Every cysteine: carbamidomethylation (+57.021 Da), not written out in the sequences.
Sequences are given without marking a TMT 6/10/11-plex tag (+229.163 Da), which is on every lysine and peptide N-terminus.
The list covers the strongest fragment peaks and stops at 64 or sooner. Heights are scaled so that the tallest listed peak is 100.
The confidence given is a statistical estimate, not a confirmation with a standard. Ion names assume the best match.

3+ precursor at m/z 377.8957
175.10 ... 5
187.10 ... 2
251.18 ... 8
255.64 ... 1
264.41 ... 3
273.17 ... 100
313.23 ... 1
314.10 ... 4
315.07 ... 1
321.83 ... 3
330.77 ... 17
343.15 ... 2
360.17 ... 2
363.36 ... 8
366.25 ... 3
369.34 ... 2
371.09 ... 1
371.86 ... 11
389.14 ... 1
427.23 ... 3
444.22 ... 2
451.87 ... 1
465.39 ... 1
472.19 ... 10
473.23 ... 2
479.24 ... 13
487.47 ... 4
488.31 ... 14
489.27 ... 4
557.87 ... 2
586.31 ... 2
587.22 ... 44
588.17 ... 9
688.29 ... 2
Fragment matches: 175.10 (y1); 273.17 (y4(2+)); 330.77 (y5(2+)); 343.15 (b1); 472.19 (b2); 587.22 (b3); 688.29 (b4); 479.24 (b6(2+)); 314.10 (y2-NH3); 427.23 (y3-NH3); 371.86 (precursor-H2O(3+)); 473.23 (b2 13C); 588.17 (b3 13C)
Proposed peptides:
#1 LEDTIRR (50%)
#2 IEDTLRR (50%)
These differ only by I and L, which have the same mass.
Measured neutral mass: 1130.665 Da

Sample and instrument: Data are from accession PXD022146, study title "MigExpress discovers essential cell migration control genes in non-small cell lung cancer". The sample was obtained from Homo sapiens. Experimental condition: material: cultured cells (cell lysate); medium: RPMI with 10% FBS. The proteins underwent trypsin digestion. The instrument in this experiment was Orbitrap Fusion Lumos; ions were fragmented by CID. Fragment masses are of low resolution, good to about 0.5 m/z.